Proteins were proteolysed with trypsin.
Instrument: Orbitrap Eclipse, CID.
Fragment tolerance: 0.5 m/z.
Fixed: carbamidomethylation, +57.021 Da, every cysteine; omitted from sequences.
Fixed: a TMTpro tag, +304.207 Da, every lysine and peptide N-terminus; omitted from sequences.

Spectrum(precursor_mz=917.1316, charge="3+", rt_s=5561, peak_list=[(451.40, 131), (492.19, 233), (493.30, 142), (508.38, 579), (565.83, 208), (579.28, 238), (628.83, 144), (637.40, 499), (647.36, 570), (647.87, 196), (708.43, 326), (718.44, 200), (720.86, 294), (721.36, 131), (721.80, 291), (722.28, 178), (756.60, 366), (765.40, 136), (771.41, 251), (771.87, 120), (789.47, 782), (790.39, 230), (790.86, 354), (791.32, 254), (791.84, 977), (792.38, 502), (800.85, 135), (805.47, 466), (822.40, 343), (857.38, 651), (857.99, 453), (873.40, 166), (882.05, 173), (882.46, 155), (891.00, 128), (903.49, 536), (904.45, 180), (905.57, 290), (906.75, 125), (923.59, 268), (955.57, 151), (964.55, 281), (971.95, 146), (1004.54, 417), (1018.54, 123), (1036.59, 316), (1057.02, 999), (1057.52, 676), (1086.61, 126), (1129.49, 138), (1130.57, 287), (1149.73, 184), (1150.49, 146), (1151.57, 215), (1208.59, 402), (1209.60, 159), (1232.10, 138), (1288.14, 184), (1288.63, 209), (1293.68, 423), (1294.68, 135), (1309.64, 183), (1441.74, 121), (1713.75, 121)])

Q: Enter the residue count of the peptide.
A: The peptide is 22 residues long.

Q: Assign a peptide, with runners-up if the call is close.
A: TSPQSPDLYFTGFTNPISGM[Oxidation]LR - high, 99%

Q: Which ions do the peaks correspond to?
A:
ion	m/z
y7	789.47
y8	903.49
b5	805.47
b9	1293.68
y9	1004.54
y11	1208.59
b12-H2O²⁺	790.86
b8	1130.57
y5	579.28
y4	492.19
y7 iso1	790.39
y10	1151.57
b21²⁺	1288.63
b8²⁺	565.83
b4	718.44
y12	1309.64
y8 iso1	904.45
b13²⁺	873.40
y11 iso1	1209.60
b15-H2O²⁺	971.95
b18²⁺ or y20²⁺	1129.49
b20²⁺	1232.10
b9 iso1	1294.68
b11²⁺	771.87